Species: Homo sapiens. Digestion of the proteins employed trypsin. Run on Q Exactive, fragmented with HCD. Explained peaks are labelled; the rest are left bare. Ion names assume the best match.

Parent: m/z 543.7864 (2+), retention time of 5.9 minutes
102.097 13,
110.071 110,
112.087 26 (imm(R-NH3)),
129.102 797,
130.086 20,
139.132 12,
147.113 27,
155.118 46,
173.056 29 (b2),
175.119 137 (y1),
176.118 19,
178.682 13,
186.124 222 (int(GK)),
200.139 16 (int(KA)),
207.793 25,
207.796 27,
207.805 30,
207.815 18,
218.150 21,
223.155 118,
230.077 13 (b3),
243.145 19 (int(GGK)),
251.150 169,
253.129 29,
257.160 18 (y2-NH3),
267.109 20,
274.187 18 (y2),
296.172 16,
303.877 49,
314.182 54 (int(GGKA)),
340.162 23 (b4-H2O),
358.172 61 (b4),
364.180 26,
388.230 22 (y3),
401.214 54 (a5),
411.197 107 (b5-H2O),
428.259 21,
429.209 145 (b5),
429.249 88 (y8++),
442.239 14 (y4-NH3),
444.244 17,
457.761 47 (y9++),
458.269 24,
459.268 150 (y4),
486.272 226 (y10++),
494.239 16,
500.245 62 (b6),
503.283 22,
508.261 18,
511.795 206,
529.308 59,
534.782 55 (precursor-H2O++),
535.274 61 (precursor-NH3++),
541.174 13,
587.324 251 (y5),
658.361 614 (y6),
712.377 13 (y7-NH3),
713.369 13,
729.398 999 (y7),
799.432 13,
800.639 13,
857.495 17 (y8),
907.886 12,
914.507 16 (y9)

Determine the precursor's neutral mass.
Mass (neutral) 1085.558 Da, computed as (m/z − 1.00728) × 2.

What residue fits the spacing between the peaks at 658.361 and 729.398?
Gap 71.037: alanine (A), residue mass 71.037.

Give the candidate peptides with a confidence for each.
DGGKAAQANVR
Confidence: 99%
Other candidates: nothing close

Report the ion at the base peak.
m/z 729.398 is due to y7, that is, the last 7 residues (AAQANVR), charge 1+.